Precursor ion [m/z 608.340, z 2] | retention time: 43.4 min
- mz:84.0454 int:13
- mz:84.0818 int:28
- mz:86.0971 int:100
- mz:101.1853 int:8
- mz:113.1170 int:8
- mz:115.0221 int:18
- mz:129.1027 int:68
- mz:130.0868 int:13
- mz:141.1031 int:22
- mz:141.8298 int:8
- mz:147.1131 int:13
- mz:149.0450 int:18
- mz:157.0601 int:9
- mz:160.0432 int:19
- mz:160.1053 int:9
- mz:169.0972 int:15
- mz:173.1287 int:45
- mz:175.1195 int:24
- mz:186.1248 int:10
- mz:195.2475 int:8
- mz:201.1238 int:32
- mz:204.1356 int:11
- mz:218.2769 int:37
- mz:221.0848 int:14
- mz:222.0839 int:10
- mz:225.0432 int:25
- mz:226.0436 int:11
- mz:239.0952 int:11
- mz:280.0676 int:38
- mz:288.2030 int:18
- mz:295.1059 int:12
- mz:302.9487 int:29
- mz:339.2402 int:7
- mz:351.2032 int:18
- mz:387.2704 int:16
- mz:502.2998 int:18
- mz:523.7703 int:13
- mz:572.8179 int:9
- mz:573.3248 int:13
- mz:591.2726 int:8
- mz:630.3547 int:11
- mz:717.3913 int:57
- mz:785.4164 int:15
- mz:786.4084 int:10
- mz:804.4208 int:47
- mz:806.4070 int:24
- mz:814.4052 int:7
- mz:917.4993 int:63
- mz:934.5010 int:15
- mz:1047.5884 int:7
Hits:
1. APLKSVGPDFGK (0.99)
Modified residues: none
Molecular formula: C56H90N14O16
Calculated mass: 1214.6659 Da
Matched intensity: 35%
Backbone bonds with an ion: 7 of 11
Peak identities: y1+ = 147.1131; y2+ = 204.1356; y3+ = 351.2032; y8+ = 806.4070; y9+ = 934.5010; y10+ = 1047.5884; y11++ = 572.8179; b2+ = 169.0972; y1-H2O+ = 129.1027; y1-NH3+ = 130.0868; y2-H2O+ = 186.1248; a2+ = 141.1031; int. PLK = 339.2402; imm(K-NH3) = 84.0818; imm(L/I) = 86.0971; y11++ isotope = 573.3248

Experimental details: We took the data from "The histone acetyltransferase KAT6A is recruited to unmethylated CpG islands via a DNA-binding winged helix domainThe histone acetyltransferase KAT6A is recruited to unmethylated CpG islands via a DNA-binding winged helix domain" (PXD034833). Source organism: Homo sapiens. The sample: strain: HEK293; material: cells; extract: FLAG immunoprecipitation. Digestion: trypsin. Acquisition details: instrument Q Exactive HF, fragmentation HCD.